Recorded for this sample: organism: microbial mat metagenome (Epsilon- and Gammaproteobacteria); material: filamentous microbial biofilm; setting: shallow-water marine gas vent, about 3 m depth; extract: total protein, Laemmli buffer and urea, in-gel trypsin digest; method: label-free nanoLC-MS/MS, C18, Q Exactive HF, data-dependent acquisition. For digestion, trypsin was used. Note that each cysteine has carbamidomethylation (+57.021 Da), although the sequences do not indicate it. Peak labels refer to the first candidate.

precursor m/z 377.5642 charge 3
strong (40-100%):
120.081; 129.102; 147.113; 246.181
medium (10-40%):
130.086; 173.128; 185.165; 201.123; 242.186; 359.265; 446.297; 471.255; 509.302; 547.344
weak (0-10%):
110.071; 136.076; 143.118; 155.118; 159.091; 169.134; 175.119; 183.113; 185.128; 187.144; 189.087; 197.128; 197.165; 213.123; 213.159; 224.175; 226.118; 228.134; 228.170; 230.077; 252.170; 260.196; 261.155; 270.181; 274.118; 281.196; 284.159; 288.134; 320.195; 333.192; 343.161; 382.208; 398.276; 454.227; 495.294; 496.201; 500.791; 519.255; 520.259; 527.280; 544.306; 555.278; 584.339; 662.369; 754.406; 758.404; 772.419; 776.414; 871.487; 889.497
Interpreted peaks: y1 147.113; y2 246.181; y3++ 173.128; y4 446.297; y5 547.344; y6 662.369; y7 776.414; y8 889.497; y9++ 509.302; b2 242.186; b5 584.339; y1-H2O 129.102; y1-NH3 130.086; y2-H2O 228.170; y7-H2O 758.404; y8-H2O 871.487; y9-NH3++ 500.791; b2-H2O 224.175; b3-H2O++ 169.134; b5-NH3++ 284.159; int(TV-H2O) 183.113; int(TV) 201.123; int(LN) 228.134; int(ND) 230.077; int(LND) 343.161; int(KLND) 471.255
Peptide call: IKLNDTTVVK 99%
Modified residues: none; Formula: C50H91N13O16; Theoretical neutral mass: 1129.6707 Da; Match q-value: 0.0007; Order not shown by the fragments: none